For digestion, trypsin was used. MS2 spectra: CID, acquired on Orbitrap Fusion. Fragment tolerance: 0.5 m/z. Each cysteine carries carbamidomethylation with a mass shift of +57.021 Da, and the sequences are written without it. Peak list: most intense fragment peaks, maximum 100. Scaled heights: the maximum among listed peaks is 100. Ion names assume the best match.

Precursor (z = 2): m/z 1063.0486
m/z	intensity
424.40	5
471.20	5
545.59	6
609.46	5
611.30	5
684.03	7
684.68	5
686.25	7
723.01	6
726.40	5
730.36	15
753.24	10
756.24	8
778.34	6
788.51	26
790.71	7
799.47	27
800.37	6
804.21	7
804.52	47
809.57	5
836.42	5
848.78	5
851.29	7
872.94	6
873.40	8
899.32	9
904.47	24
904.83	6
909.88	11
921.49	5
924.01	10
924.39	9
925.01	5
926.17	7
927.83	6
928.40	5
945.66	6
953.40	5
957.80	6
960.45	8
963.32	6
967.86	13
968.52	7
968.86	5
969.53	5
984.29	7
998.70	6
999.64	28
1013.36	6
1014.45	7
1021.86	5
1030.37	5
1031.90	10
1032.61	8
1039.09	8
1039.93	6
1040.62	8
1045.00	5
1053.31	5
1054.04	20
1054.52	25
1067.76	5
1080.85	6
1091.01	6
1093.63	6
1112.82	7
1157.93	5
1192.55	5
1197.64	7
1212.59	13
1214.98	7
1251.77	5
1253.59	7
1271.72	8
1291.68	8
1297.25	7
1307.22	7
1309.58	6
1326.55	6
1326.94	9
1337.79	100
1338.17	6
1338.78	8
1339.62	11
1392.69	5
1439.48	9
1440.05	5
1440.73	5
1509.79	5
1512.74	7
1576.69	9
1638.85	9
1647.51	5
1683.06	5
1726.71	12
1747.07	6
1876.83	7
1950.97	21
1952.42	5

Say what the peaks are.
y7 799.47, y9 999.64, y10 1112.82, y13 1337.79, y15++ 804.52, y17++ 904.47, b7 788.51, b10 1013.36, b12 1197.64, b13 1326.55, b16 1638.85, b19 1950.97, b9-H2O 924.39, b13-NH3 1309.58, prec-H2O++ 1054.04, y7 iso1 800.37

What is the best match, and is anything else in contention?
STEAENRPGAIAELQAQIAR
Estimated probability: 0.99